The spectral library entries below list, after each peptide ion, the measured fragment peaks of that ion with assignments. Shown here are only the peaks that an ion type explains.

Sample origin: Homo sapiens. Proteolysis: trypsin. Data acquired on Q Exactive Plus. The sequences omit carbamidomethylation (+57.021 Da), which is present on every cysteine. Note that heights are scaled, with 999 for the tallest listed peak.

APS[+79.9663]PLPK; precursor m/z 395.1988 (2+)
```
244.165 : 999 (y2)
359.680 : 680 (y6(2+))
226.154 : 274 (y2-H2O)
475.194 : 270 (int. PS[+79.9663]PL)
129.102 : 269 (y1-H2O)
454.300 : 234 (y4)
147.112 : 197 (y1)
169.097 : 186 (b2)
265.060 : 162 (int. PS[+79.9663])
523.322 : 104 (y5-H3PO4)
620.374 : 91 (y6-H3PO4)
141.102 : 69 (a2)
336.096 : 66 (b3)
448.254 : 50 (b5-H3PO4)
```
Assignment confidence: 0.99

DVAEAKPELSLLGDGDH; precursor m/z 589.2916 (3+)
```
187.107 : 999 (a2)
500.172 : 549 (y5)
156.077 : 380 (y1)
1152.552 : 350 (y11)
215.102 : 296 (b2)
613.255 : 285 (y6)
328.125 : 162 (y3)
200.139 : 145 (int. AK)
286.139 : 104 (b3)
201.088 : 103 (int. AE)
443.152 : 81 (y4)
227.102 : 79 (int. PE)
776.392 : 60 (y15(2+))
340.185 : 47 (int. PEL)
415.181 : 47 (b4)
310.116 : 20 (y3-H2O)
171.114 : 18 (int. VA)
```
Assignment confidence: 0.99